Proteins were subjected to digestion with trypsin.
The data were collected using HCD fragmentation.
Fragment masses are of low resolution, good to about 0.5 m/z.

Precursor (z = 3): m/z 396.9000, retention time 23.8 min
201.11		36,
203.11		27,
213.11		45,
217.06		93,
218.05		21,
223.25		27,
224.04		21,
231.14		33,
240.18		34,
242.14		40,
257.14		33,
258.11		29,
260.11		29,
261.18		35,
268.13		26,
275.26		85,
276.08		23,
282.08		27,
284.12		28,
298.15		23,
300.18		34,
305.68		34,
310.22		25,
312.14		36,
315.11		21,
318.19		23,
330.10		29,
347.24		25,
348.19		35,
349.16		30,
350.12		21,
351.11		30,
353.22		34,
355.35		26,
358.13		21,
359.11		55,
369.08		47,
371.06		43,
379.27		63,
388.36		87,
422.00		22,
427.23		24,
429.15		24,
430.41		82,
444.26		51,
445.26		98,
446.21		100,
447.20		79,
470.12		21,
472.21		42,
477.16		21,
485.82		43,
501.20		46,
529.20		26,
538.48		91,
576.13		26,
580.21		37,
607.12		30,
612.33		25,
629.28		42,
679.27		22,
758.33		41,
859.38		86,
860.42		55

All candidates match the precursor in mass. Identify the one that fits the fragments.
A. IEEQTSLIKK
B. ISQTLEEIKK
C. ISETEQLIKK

Answer C: ISETEQLIKK.

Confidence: 99%
Peak identities: y2 at 275.26, y3 at 388.36, y4 at 501.20, y5 at 629.28, y5++ at 315.11, y6 at 758.33, y7 at 859.38, y7++ at 430.41, y9++ at 538.48, b2 at 201.11, b3 at 330.10, y7 isotope at 860.42